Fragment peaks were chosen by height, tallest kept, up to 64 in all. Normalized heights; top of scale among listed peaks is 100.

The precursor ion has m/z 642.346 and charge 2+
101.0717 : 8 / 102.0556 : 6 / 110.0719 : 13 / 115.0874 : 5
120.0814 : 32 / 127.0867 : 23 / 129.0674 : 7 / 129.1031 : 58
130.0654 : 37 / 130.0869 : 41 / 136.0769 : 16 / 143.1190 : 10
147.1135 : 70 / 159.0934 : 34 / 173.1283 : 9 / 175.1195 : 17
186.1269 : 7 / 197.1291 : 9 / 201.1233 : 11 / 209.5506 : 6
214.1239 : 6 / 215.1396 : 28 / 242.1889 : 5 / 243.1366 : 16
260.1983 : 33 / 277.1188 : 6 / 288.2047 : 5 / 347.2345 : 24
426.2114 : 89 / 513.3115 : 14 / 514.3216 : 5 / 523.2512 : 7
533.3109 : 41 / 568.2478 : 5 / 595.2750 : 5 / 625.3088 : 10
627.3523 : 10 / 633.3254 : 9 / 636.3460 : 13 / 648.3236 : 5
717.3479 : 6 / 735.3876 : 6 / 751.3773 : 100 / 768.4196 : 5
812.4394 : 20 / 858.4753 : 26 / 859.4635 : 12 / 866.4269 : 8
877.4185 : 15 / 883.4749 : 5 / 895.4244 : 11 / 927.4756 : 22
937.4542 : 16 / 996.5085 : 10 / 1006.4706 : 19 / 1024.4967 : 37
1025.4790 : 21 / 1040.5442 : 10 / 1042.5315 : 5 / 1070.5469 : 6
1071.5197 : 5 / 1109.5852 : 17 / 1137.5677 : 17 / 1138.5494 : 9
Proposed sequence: (+57.02)-RPDPIDWSLK
How sure: 0.80
Runners-up: n/a
Explained peaks: b6 at 751.3773; b3 at 426.2114; y1 at 147.1135; y1-H2O at 129.1031; y1-NH3 at 130.0869; y4 at 533.3109; b8 at 1024.4967; imm(W) at 159.0934; y2 at 260.1983; y7 at 858.4753; y3 at 347.2345; b8-H2O at 1006.4706; a9 at 1109.5852; b9 at 1137.5677; b7 at 937.4542; b5 at 636.3460; int(SL) at 201.1233; int(SL-CO) at 173.1283; y9 at 1070.5469; y2-H2O at 242.1889

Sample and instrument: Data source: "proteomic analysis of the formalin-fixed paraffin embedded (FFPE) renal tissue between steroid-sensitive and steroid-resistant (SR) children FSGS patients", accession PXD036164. organism=Homo sapiens. Experimental condition: material: kidney biopsy, formalin-fixed paraffin-embedded; clinical group: focal segmental glomerulosclerosis (children). Digested with trypsin. Tandem mass spectra were obtained on Q Exactive HF by means of HCD fragmentation.